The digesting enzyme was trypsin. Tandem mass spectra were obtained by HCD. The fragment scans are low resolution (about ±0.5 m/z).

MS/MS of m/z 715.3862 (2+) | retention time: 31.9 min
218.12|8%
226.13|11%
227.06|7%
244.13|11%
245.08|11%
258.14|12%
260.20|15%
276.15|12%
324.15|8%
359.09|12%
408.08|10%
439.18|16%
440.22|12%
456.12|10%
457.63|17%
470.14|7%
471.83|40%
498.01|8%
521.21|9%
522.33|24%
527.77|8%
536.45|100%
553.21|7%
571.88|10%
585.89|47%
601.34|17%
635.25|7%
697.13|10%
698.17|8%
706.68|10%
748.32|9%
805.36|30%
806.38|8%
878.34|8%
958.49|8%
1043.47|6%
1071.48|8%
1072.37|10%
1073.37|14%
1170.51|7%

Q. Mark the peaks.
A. 260.20: y2 or a2, 359.09: y3, 470.14: y4-H2O, 471.83: b8++, 536.45: b9++, 571.88: y10++, 585.89: b10++, 635.25: b5, 706.68: p-H2O++, 748.32: b6, 805.36: b7, 806.38: b7 13C, 1043.47: a9, 1071.48: b9, 1170.51: b10

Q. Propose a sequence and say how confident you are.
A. RMFEAIGHEVIK (prob. 99%)

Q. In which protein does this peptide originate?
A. Ribosomal large subunit pseudouridine synthase B (rluB, P35159), residues 192 to 203.